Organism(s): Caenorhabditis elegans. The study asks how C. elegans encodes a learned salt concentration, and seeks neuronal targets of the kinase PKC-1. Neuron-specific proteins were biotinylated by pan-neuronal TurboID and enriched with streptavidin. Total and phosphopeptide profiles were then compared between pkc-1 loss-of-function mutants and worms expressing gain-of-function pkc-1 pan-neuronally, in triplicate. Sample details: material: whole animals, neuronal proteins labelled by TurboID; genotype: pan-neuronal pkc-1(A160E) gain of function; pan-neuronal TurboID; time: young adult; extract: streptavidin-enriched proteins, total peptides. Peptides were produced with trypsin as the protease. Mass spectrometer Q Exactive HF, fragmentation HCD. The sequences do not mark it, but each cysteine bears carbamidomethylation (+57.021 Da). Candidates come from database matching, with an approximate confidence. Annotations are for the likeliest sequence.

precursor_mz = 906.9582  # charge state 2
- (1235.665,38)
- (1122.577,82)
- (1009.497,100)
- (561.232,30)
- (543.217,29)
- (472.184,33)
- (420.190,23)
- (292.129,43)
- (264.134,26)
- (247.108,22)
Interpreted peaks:
1009.497	y8
1122.577	y9 +L
1235.665	y10 +I
292.129	b2 +QY
420.190	b3 +Q
561.232	b5-NH3
264.134	a2
Candidates:
* QYQSAILYVNDDQKK (confidence 90%)
Mods: none; Share of listed intensity explained: 80%; Bond coverage: 5 of 14; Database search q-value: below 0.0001; Species: Caenorhabditis elegans; Neutral mass: 1811.902 Da; Residues whose order the peaks leave open: Q1-Y2, S4-A5, Y8-K15